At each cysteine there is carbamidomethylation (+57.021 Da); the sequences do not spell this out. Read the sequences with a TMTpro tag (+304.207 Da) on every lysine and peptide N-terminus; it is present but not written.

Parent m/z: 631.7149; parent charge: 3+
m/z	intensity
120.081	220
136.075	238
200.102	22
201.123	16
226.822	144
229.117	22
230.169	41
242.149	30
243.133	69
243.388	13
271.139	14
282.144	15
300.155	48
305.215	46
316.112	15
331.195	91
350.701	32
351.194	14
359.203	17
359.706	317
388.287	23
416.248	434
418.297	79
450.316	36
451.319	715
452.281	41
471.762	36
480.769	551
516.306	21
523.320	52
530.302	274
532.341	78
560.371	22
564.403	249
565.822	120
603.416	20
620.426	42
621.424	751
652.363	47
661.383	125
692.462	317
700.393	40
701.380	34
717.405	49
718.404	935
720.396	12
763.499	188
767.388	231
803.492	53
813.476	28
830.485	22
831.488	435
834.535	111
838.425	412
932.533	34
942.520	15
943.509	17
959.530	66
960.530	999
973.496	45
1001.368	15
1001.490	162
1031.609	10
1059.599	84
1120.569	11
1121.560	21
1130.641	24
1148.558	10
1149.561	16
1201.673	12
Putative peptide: LNEGLEVAAAGLK - 99%
Mods: only the fixed ones | Calculated monoisotopic mass: 1892.1228 Da | Intensity explained: 59% | Backbone bonds with an ion: 12 of 12 | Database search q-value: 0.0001 | Observed mass: 1892.123 Da | Order taken from the database: none
Marked peaks: 200.102 (internal AAG); 201.123 (internal EV-CO); 229.117 (internal EV); 242.149 (internal VAA); 243.133 (internal LE); 271.139 (internal AAAG); 282.144 (internal EGL-H2O); 300.155 (internal EGL); 305.215 (cleaved tag); 418.297 (b(1)); 451.319 (y(1)); 532.341 (b(2)); 564.403 (y(2)); 603.416 (y(3)-H2O); 621.424 (y(3)); 661.383 (b(3)); 692.462 (y(4)); 700.393 (b(4)-H2O); 701.380 (b(4)-NH3); 718.404 (b(4)); 763.499 (y(5)); 803.492 (a(5)); 813.476 (b(5)-H2O); 831.488 (b(5)); 834.535 (y(6)); 932.533 (a(6)); 942.520 (b(6)-H2O); 943.509 (b(6)-NH3); 960.530 (b(6)); 1031.609 (a(7)); 1059.599 (b(7)); 1130.641 (b(8)); 1201.673 (b(9))

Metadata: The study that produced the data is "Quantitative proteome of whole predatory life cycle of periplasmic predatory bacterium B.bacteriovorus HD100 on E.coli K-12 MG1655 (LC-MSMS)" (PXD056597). Organism of origin: Bdellovibrio bacteriovorus HD100. Recorded for this sample: strain: HD100 and K-12 MG1655; material: cell pellet; genotype: wild type; medium: Ca/HEPES buffer. Cleavage enzyme: trypsin. Instrument used: Orbitrap Fusion Lumos.